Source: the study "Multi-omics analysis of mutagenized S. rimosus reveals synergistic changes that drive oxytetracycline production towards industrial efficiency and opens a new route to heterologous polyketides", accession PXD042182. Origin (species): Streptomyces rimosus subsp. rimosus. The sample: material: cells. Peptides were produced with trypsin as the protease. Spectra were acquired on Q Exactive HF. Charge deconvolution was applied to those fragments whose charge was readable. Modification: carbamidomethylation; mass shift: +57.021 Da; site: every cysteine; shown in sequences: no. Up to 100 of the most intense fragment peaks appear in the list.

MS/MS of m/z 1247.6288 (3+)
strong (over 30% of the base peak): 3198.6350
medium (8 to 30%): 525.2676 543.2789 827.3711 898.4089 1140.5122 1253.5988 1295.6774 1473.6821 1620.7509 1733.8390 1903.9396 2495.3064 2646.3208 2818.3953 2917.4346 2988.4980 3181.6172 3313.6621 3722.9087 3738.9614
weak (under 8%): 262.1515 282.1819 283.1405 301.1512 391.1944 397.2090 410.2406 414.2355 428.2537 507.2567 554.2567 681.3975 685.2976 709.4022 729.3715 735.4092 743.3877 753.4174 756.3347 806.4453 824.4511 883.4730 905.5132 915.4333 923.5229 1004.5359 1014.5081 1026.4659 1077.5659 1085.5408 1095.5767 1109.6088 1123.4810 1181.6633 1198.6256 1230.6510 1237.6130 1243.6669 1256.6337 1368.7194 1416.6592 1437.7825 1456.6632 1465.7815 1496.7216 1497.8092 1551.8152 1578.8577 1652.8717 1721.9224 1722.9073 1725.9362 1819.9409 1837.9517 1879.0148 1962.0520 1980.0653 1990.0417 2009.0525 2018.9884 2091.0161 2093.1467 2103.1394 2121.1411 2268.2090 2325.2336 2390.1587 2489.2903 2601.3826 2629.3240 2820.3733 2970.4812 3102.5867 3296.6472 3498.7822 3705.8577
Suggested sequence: ELGKDPIAVGDRPGFVADGLLFGYLNQAAAMYESR (confident, 99%)
Mods: none | Formula: C168H258N44O51S | Calculated mass: 3739.8668 Da | Bonds covered: 23 of 34 | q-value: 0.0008 | Protein match: 3-hydroxybutyryl-CoA dehydrogenase (mmgB1, A0ABY3YV66) | Residues: 202-236 | Taxon: Streptomyces rimosus
Labelled peaks:
ion	m/z
y30	3198.6350
y31	3313.6621
y13	1473.6821
y17	1903.9396
y14	1620.7509
b5-H2O	525.2676
y10	1140.5122
y28	2988.4980
y26	2818.3953
y24	2646.3208
y11	1253.5988
b5	543.2789
y27	2917.4346
y8	898.4089
y15	1733.8390
y30-NH3	3181.6172
y7	827.3711
y12	1416.6592
y9	1026.4659
b18	1837.9517
y6	756.3347
y2	262.1515
b21	2121.1411
y33	3498.7822
y31-NH3	3296.6472
y5	685.2976
y4	554.2567
int GKD	301.1512
b22	2268.2090
b18-H2O	1819.9409
b8	824.4511
b9	923.5229
y28-H2O	2970.4812
b23	2325.2336
b20-H2O	1990.0417
b7-H2O	735.4092
b7	753.4174
b4-H2O	410.2406
b21-H2O	2103.1394
b17	1722.9073
y3	391.1944
b4	428.2537
y13-NH3	1456.6632
y24-NH3	2629.3240
a21	2093.1467
y18	2018.9884
b9-H2O	905.5132
int LGKD	414.2355
b11	1095.5767
b20 2+	1004.5359
int DPIA	397.2090
int PIA	282.1819
b8-H2O	806.4453
b25	2601.3826
y10-NH3	1123.4810
b11-H2O	1077.5659